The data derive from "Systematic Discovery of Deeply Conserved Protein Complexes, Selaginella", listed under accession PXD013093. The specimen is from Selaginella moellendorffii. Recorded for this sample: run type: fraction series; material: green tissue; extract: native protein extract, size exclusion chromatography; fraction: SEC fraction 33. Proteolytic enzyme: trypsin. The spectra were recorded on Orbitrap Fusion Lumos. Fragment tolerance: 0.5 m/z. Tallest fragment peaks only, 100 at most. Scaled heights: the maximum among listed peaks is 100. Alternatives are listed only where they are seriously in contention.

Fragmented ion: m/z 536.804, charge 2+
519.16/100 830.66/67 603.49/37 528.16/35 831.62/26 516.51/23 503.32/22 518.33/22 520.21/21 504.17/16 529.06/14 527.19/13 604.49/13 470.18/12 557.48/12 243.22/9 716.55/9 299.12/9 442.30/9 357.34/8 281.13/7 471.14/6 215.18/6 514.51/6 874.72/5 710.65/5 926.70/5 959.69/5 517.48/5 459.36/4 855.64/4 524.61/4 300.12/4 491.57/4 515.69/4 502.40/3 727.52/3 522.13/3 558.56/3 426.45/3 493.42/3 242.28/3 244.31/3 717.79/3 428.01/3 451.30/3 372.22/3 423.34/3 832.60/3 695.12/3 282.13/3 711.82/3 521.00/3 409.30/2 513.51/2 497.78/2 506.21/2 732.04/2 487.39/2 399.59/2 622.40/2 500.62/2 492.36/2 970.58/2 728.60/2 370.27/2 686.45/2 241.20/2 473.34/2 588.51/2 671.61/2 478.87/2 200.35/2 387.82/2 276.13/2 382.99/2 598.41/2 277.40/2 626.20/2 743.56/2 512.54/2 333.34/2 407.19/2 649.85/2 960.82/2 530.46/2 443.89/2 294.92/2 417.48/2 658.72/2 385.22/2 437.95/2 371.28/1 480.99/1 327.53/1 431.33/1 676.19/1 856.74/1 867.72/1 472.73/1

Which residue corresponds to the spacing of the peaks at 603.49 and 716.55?
A gap of 113.06 fits leucine or isoleucine (L/I), residue mass 113.08.

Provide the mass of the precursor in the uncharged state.
Take the m/z, subtract 1.00728, multiply what remains by 2, and you get 1071.593 Da.

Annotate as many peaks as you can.
y4 = 459.36; y5 +G = 516.51; y6 +S = 603.49; y7 +L = 716.55; y8 +N = 830.66; y9 +E = 959.69; b2 +IE = 243.22; b3 +N = 357.34; b5 +LS = 557.48; b7 +GI = 727.52; b8 +Q = 855.64; b9 +A = 926.70; a2 = 215.18; a4 or y4-NH3 = 442.30; precursor-H2O²⁺ = 528.16; y5 iso1 = 517.48; b5 iso1 = 558.56; y6 iso1 = 604.49; y8 iso1 = 831.62; b8 iso1 = 856.74; y9 iso1 = 960.82

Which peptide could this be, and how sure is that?
* IENLSGIQAK | 99%